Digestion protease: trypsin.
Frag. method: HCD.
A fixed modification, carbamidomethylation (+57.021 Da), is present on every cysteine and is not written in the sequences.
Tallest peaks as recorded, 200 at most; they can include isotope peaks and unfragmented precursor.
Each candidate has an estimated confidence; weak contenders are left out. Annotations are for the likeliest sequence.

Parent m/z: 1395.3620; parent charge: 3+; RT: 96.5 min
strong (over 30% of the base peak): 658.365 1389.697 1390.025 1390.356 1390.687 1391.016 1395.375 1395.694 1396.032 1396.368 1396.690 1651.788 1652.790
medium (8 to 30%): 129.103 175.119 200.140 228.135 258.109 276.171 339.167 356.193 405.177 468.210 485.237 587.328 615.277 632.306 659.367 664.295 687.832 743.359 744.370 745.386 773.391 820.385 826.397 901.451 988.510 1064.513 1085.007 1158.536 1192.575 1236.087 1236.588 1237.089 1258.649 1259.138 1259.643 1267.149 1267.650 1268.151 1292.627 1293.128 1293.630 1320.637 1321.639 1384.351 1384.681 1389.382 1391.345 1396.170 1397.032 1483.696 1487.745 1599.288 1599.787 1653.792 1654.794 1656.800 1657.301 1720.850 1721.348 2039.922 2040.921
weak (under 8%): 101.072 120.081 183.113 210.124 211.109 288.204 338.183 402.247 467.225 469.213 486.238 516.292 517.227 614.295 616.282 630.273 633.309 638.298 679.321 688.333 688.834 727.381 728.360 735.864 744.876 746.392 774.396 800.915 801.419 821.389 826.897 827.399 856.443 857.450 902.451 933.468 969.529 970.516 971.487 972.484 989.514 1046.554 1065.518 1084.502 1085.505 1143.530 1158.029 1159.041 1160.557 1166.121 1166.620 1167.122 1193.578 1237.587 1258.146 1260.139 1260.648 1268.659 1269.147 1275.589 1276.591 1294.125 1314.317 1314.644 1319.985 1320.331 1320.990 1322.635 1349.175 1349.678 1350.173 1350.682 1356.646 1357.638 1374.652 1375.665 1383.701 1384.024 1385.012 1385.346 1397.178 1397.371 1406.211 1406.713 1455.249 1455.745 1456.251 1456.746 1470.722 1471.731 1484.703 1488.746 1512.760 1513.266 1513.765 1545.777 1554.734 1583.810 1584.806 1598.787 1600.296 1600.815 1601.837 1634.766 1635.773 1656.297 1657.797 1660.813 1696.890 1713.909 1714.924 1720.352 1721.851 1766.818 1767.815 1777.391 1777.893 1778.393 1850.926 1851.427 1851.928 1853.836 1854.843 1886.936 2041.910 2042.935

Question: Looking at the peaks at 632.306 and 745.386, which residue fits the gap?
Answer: The gap equals 113.080 and corresponds to leucine or isoleucine (L/I), which has a residue mass of 113.084.

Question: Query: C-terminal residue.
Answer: R, that is, arginine.

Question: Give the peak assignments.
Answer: 175.119 -> y1 +R | 288.204 -> y2 +L | 402.247 -> y3 +N | 516.292 -> y4 +N | 587.328 -> y5 +A | 658.365 -> y6 +A | 773.391 -> y7 +D | 901.451 -> y8 +Q | 1064.513 -> y9 +Y | 1192.575 -> y10 +Q | 1320.637 -> y11 +Q | 1483.696 -> y12 +Y | 1554.734 -> y13 +A | 1651.788 -> y14 +P | 826.397 -> y14(2+) | 1766.818 -> y15 +D | 1853.836 -> y16 +S | 2039.922 -> y18 +GE | 1084.502 -> y19(2+) +K | 1236.087 -> y22(2+) +GVF | 1292.627 -> y23(2+) +I | 1349.175 -> y24(2+) +I | 1455.249 -> y26(2+) +VI | 1512.760 -> y27(2+) +D | 1598.787 -> y29(2+) +GD | 1656.297 -> y30(2+) +D | 1720.352 -> y31(2+) +K | 228.135 -> b2 +QV | 356.193 -> b3 +Q | 485.237 -> b4 +E | 632.306 -> b5 +F | 745.386 -> b6 +L | 988.510 -> b8 +KD | 1160.557 -> b10 +GD | 1275.589 -> b11 +D | 638.298 -> b11(2+) | 1374.652 -> b12 +V | 687.832 -> b12(2+) | 1487.745 -> b13 +I | 744.370 -> b13(2+) | 800.915 -> b14(2+) +I | 1713.909 -> b15 +I | 1166.121 -> b21(2+) | 1267.149 -> b23(2+) +SD | 1634.766 -> y14-NH3 | 210.124 -> b2-H2O | 211.109 -> b2-NH3 | 338.183 -> b3-H2O | 339.167 -> b3-NH3 | 467.225 -> b4-H2O | 468.210 -> b4-NH3 | 614.295 -> b5-H2O | 615.277 -> b5-NH3 | 727.381 -> b6-H2O | 728.360 -> b6-NH3 | 971.487 -> b8-NH3 | 1143.530 -> b10-NH3 | 1356.646 -> b12-H2O | 1357.638 -> b12-NH3 | 679.321 -> b12-NH3(2+) | 1470.722 -> b13-NH3 | 735.864 -> b13-NH3(2+) | 1583.810 -> b14-NH3 | 1696.890 -> b15-NH3 | 1258.146 -> b23-H2O(2+) | 101.072 -> a1 | 200.140 -> a2 | 1389.697 -> parent-NH3(3+) | 258.109 -> internal-QE | 276.171 -> internal-FK | 405.177 -> internal-QEF | 120.081 -> imm F | 469.213 -> b4-NH3 13C | 486.238 -> b4 13C | 616.282 -> b5-NH3 13C | 633.309 -> b5 13C | 659.367 -> y6 13C | 688.333 -> b12(2+) 13C | 688.834 -> b12(2+) 13C2 | 744.876 -> b13(2+) 13C | 746.392 -> b6 13C | 774.396 -> y7 13C | 801.419 -> b14(2+) 13C | 826.897 -> y14(2+) 13C | 827.399 -> y14(2+) 13C2 | 902.451 -> y8 13C | 972.484 -> b8-NH3 13C | 989.514 -> b8 13C | 1065.518 -> y9 13C | 1085.007 -> y19(2+) 13C | 1085.505 -> y19(2+) 13C2 | 1166.620 -> b21(2+) 13C | 1167.122 -> b21(2+) 13C2 | 1193.578 -> y10 13C | 1236.588 -> y22(2+) 13C | 1237.089 -> y22(2+) 13C2 | 1237.587 -> y22(2+) 13C3 | 1258.649 -> b23-H2O(2+) 13C | 1267.650 -> b23(2+) 13C | 1268.151 -> b23(2+) 13C2 | 1268.659 -> b23(2+) 13C3 | 1276.591 -> b11 13C | 1293.128 -> y23(2+) 13C | 1293.630 -> y23(2+) 13C2 | 1294.125 -> y23(2+) 13C3 | 1321.639 -> y11 13C | 1322.635 -> y11 13C2 | 1349.678 -> y24(2+) 13C | 1350.173 -> y24(2+) 13C2 | 1350.682 -> y24(2+) 13C3 | 1375.665 -> b12 13C | 1390.025 -> parent-NH3(3+) 13C | 1390.356 -> parent-NH3(3+) 13C2 | 1390.687 -> parent-NH3(3+) 13C3 | 1455.745 -> y26(2+) 13C | 1456.251 -> y26(2+) 13C2 | 1456.746 -> y26(2+) 13C3 | 1471.731 -> b13-NH3 13C | 1484.703 -> y12 13C | 1488.746 -> b13 13C | 1513.266 -> y27(2+) 13C | 1513.765 -> y27(2+) 13C2 | 1584.806 -> b14-NH3 13C | 1599.288 -> y29(2+) 13C | 1599.787 -> y29(2+) 13C2 | 1600.296 -> y29(2+) 13C3 | 1635.773 -> y14-NH3 13C | 1652.790 -> y14 13C | 1653.792 -> y14 13C2 | 1654.794 -> y14 13C3 | 1656.800 -> y30(2+) 13C | 1657.301 -> y30(2+) 13C2 | 1657.797 -> y30(2+) 13C3 | 1714.924 -> b15 13C | 1720.850 -> y31(2+) 13C | 1721.348 -> y31(2+) 13C2 | 1721.851 -> y31(2+) 13C3 | 1767.815 -> y15 13C | 1854.843 -> y16 13C | 2040.921 -> y18 13C | 2041.910 -> y18 13C2

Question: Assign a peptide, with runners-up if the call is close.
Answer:
#1 QVQEFLKDGDDVIIIGVFKGESDPAYQQYQDAANNLR - confident, 99%

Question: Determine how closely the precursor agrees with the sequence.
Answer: Calc. m/z 1395.3572, error +3.4 ppm.

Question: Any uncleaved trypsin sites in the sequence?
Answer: Total missed: 2 (after K7 and K19).

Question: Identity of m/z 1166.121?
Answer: Identity of m/z 1166.121: b21(2+) - the first 21 residues (QVQEFLKDGDDVIIIGVFKGE), charge 2+.